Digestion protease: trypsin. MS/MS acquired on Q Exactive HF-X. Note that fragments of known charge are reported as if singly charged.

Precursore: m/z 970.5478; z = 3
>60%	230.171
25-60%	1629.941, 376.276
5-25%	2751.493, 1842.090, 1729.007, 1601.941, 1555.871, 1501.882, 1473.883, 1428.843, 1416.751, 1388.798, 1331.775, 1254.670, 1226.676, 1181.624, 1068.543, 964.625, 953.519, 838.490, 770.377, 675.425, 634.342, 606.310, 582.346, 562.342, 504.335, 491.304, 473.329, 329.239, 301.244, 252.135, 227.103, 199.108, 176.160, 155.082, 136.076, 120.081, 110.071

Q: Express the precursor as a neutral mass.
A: It is 2908.622 Da, since (m/z − 1.00728) × 3 gives that value.

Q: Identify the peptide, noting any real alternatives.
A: [+229.1629]-GFGDLK[+229.1629]SPAGLQVLN[+0.9840]DYLADK[+229.1629] (99%)

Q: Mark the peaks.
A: 376.276 is y1, 491.304 is y2, 562.342 is y3, 675.425 is y4, 838.490 is y5, 953.519 is y6, 1068.543 is y7, 1181.624 is y8, 606.310 is b4, 582.346 is b7++, 1331.775 is b9, 1388.798 is b10, 1501.882 is b11, 1629.941 is b12, 1729.007 is b13, 1842.090 is b14, 1473.883 is a11, 1601.941 is a12, 120.081 is imm. F, 136.076 is imm. Y, 230.171 is cleaved tag

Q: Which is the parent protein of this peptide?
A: Elongation factor 1-beta (EEF1B2, P24534), residues 2 to 22.

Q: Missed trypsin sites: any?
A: 1 (after K6).